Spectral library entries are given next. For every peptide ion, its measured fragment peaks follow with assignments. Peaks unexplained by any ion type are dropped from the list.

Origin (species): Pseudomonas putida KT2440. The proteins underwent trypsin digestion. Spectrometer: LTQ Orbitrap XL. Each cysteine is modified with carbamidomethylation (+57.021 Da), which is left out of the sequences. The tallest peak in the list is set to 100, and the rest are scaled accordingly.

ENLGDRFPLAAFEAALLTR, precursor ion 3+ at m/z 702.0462
175.119 / 19 (y1); 226.082 / 4 (b2-H2O); 244.092 / 16 (b2); 276.165 / 10 (y2); 277.118 / 12 (FE internal);
389.252 / 19 (y3); 502.336 / 28 (y4); 557.287 / 8 (b10 2+); 573.370 / 55 (y5); 592.806 / 9 (b11 2+);
644.406 / 100 (y6); 773.452 / 80 (y7); 814.380 / 16 (b7-H2O); 832.399 / 5 (b7); 874.474 / 23 (y16 2+);
920.524 / 47 (y8); 991.555 / 20 (y9); 1062.597 / 17 (y10); 1113.566 / 11 (b10); 1166.595 / 9 (b11-H2O);
1184.611 / 31 (b11)
Est. probability: 0.99

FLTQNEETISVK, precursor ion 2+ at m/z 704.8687
120.081 / 83 (imm(F)); 129.102 / 14 (y1-H2O); 147.112 / 18 (y1); 230.113 / 19 (TQ internal); 233.165 / 100 (a2);
261.159 / 54 (b2); 333.213 / 33 (y3); 676.391 / 9 (y6); 805.427 / 8 (y7); 919.469 / 50 (y8);
1047.526 / 10 (y9); 1148.575 / 54 (y10)
Est. probability: 0.99

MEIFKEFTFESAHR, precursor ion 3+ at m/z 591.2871
175.119 / 52 (y1); 233.095 / 96 (a2); 261.090 / 100 (b2); 276.169 / 21 (FK internal); 374.176 / 11 (b3);
383.214 / 12 (y3); 470.245 / 99 (y4); 599.288 / 75 (y5); 626.310 / 37 (y10 2+); 699.839 / 22 (y11 2+);
746.359 / 57 (y6); 756.380 / 12 (y12 2+); 820.904 / 5 (y13 2+); 847.398 / 35 (y7); 994.476 / 37 (y8);
1123.517 / 48 (y9)
Est. probability: 0.99